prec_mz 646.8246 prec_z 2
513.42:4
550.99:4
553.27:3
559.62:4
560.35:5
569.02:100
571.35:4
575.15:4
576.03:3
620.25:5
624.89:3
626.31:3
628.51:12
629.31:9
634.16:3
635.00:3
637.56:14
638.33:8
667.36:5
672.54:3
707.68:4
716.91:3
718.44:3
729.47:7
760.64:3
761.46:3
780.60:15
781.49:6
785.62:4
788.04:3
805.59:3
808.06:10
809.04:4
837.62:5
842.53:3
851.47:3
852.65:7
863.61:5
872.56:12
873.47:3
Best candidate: GVPSTAINAFC(+57.02)R (fairly confident, 90%)
Mods: carbamidomethylation on C11
Theoretical neutral mass: 1291.6343 Da
Precursor mass error: +0.3 ppm
Share of listed intensity explained: 45%
Protein: glutamine--tRNA ligase (CHLRE_14g614900v5, A0A2K3CXL9)
Protein's organism: Chlamydomonas reinhardtii
Precursor neutral mass: 1291.635 Da
Residues the ladder does not order: G1-V2, P3-T5, A9-R12
Annotation: 553.27 -> y4; 667.36 -> y5 +N; 780.60 -> y6 +I; 851.47 -> y7 +A; 569.02 -> y10²⁺ +PST; 513.42 -> b6; 781.49 -> y6 isotope

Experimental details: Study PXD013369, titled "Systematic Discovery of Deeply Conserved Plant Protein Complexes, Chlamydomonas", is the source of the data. Organism(s): Chlamydomonas reinhardtii. Conditions of this sample: run type: fraction series; strain: UTEX 2337 (cell wall-less); material: whole cells; extract: nuclear extract (CelLytic PN kit); method: size exclusion fractionation (BioSep-SEC-s4000), Orbitrap Fusion; fraction: 27. Digested with trypsin. Fragment m/z values are accurate only to about 0.5.